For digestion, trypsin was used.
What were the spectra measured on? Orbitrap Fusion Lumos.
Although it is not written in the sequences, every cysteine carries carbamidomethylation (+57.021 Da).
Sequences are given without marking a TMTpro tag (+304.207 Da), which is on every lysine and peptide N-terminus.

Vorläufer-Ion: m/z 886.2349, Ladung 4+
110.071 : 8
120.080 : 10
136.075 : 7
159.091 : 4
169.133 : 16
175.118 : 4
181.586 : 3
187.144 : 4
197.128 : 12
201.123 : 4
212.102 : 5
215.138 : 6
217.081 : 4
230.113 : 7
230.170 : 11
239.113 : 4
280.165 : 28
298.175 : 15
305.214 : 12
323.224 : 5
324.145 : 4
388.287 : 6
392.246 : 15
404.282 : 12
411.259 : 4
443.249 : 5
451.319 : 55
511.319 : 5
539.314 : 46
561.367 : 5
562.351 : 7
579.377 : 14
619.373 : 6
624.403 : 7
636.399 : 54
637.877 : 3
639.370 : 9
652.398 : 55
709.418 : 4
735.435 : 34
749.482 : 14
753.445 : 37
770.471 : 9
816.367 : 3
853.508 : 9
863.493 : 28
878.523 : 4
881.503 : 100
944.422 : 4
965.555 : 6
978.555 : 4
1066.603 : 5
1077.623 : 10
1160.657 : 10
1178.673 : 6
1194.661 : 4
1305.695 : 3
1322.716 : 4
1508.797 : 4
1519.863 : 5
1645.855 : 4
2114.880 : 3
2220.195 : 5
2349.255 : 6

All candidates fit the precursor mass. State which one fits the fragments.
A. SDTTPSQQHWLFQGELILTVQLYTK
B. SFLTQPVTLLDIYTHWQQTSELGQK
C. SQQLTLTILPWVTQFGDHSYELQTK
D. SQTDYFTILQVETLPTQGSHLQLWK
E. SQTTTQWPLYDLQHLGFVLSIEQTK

Final answer: B, SFLTQPVTLLDIYTHWQQTSELGQK.

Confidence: high, 99%
Labelled peaks:
b5+	881.503
y1+	451.319
b3+	652.398
y3+	636.399
b2+	539.314
b4+	753.445
b4-H2O+	735.435
b5-H2O+	863.493
int PVT-H2O	280.165
int PV-CO	169.133
int PVT	298.175
b1+	392.246
y4+	749.482
y2+	579.377
int PV	197.128
cleaved tag	305.214
imm. F	120.080
b8-H2O+	1160.657
b7+	1077.623
a5+	853.508
int PVTLLD	639.370
imm. H	110.071
int TQ	230.113
imm. Y	136.075
y2-NH3+	562.351
a3+	624.403
b8+	1178.673
y6+	965.555
int LT	215.138
y3-NH3+	619.373
int TLLD	443.249
a2+	511.319
b11+	1519.863
int TQ-H2O	212.102
b16+	2220.195
y2-H2O+	561.367
y7+	1066.603
int HW	324.145
int VT	201.123
y9+	1322.716
y5+	878.523
int TH	239.113
int LT-CO	187.144
b6+	978.555
y11+	1645.855
int SE	217.081
int PVTL	411.259
imm. W	159.091
y8+	1194.661
y10+	1508.797
y9-NH3+	1305.695